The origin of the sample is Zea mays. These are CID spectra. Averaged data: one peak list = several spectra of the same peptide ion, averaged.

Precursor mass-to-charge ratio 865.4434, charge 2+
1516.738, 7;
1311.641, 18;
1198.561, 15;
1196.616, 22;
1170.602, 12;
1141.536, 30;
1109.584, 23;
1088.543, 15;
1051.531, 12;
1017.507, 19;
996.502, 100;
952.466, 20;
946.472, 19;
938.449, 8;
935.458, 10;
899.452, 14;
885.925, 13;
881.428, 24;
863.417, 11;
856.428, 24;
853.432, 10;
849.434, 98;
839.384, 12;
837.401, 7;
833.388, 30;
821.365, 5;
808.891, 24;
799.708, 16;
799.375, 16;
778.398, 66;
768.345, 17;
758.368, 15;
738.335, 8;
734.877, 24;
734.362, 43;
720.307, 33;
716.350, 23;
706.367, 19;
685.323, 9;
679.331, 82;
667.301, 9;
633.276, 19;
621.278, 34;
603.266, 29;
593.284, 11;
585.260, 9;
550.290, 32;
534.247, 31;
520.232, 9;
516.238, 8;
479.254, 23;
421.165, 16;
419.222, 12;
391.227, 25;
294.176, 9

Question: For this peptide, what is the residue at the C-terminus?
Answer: K (lysine).

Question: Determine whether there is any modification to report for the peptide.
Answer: No.

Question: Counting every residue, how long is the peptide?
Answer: 16 amino acid residues.

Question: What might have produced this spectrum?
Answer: ITGFDSLFAVEAGQFK
Chance of being right: 99%

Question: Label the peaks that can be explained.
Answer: y2 294.176, a4 391.227, b4 419.222, TGFD internal 421.165, y4 479.254, b5-H2O 516.238, b5 534.247, y5 550.290, a6 593.284, b6-H2O 603.266, b6 621.278, y6 679.331, a7 706.367, b7-H2O 716.350, b7 734.362, y14²⁺ 758.368, y7 778.398, y15²⁺ 808.891, y8 849.434, a8 853.432, p-H2O²⁺ 856.428, b8-H2O 863.417, b8 881.428, b9 952.466, y9 996.502, b10 1051.531, y10 1109.584, y11 1196.616, y12 1311.641

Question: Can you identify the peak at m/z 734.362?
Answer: That peak, m/z 734.362, is b7: the first 7 residues (ITGFDSL), charge 1+.

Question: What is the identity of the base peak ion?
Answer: m/z 996.502 is due to y9, that is, the last 9 residues (FAVEAGQFK), charge 1+.